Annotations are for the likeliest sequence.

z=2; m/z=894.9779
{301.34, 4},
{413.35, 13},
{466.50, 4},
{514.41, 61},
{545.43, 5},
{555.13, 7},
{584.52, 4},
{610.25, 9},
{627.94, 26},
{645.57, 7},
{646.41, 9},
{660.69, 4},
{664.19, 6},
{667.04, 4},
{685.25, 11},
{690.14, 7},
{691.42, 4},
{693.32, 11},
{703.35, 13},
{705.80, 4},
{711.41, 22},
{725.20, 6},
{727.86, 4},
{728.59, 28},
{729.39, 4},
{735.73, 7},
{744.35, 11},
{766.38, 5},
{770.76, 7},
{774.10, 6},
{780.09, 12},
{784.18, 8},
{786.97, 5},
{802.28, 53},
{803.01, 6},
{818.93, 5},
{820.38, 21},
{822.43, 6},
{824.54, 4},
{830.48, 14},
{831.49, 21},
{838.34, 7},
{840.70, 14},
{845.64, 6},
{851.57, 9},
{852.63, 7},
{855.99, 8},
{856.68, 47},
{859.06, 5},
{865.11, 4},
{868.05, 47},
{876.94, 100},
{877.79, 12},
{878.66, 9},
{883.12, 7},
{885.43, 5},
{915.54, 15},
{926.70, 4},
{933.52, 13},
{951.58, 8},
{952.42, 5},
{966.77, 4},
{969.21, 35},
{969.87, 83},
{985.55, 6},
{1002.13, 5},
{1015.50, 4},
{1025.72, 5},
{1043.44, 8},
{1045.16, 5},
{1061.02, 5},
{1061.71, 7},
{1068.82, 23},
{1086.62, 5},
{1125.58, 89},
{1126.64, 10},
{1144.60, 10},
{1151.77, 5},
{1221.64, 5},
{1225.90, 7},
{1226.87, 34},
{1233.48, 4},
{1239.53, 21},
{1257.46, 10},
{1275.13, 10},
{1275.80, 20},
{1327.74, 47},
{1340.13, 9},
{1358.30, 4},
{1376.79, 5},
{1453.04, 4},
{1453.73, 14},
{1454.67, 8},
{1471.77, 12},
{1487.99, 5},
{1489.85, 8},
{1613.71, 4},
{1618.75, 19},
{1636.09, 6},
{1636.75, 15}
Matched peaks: 1125.58 is y10+, 969.87 is y8+, 514.41 is y4+, 802.28 is b8-H2O+, 856.68 is y7+, 1327.74 is y12+, 1226.87 is y11+, 728.59 is y6+, 1068.82 is y9+, 711.41 is y6-NH3+, 820.38 is b8+, 1275.80 is b12+, 1618.75 is b15-H2O+, 1636.75 is b15+, 915.54 is b9-H2O+, 830.48 is y15++, 933.52 is b9+, 703.35 is b7-H2O+, 413.35 is y3+, 1471.77 is b14-H2O+, 780.09 is y14++, 693.32 is a7+, 744.35 is y13++, 1144.60 is b11-H2O+, 1126.64 is y10+ M+1, 646.41 is b6-H2O+, 1489.85 is b14+, 1043.44 is b10-H2O+, 951.58 is y8-H2O+, 1061.71 is b10+, 664.19 is b6+, 545.43 is b5-H2O+, 1376.79 is b13+, 952.42 is y8-H2O+ M+1, 1487.99 is y13+, 729.39 is y6+ M+1
Putative peptide: ETAC(+57.02)TTGVLQTLTLFK(+6.02), probability 99%
Modified residues: carbamidomethylation on C4 and a heavy SILAC label on K16; Formula: C72[13C]6H131N19O26S; Mass error: -1.2 ppm; Intensity explained: 56%; Bonds covered: 14 of 15; Observed mass: 1787.941 Da; Stretches of unproven order: T11-L12

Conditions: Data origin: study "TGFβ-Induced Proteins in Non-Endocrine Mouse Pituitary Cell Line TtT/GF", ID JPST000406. The sample comes from Mus musculus. Conditions of this sample: strain: TtT/GF; material: cultured cells; silac mix: vehicle (light) and SB431542 TGFβ receptor I inhibitor (heavy); fraction: fraction 21. Proteins were cut into peptides with trypsin. Recorded on LTQ Orbitrap. Expect fragment mass errors of up to 0.5 m/z.